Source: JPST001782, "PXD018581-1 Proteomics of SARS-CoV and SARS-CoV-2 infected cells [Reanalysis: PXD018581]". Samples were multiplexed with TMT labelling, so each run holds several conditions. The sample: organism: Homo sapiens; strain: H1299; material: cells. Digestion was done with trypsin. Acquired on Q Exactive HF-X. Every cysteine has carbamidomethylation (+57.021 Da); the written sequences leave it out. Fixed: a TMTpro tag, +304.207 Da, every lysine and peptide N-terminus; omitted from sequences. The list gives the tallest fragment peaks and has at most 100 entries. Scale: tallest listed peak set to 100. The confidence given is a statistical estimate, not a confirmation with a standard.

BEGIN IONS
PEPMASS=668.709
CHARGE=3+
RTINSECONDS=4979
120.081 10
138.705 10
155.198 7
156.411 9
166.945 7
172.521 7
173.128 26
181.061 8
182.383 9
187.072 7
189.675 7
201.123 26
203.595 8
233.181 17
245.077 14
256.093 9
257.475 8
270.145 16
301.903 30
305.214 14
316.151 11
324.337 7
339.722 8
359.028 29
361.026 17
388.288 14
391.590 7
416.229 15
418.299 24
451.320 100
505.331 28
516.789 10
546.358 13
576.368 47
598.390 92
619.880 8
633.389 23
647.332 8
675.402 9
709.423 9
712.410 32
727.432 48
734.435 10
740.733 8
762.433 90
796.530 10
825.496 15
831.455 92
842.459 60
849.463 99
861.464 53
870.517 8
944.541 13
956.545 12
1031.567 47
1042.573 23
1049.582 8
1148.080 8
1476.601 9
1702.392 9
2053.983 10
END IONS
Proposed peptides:
  LSAGESISLDEFK, probability 99%
Modified residues: only the fixed ones | Formula: C77[13C]14H148N16[15N]4O29 | Explained intensity: 66% | Backbone bonds with an ion: 12 of 12 | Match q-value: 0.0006 | Order not fixed by the main ion series: none
Marked peaks:
451.320 y1
598.390 y2
727.432 y3
842.459 y4
1042.573 y6
418.299 b1
505.331 b2
576.368 b3
633.389 b4
762.433 b5
849.463 b6
1049.582 b8
709.423 y3-H2O
831.455 b6-H2O
944.541 b7-H2O
1031.567 b8-H2O
734.435 a5
173.128 internal SI-CO
187.072 internal GE
201.123 internal SI
245.077 internal DE
316.151 internal SLD
120.081 imm(F)
305.214 tag ion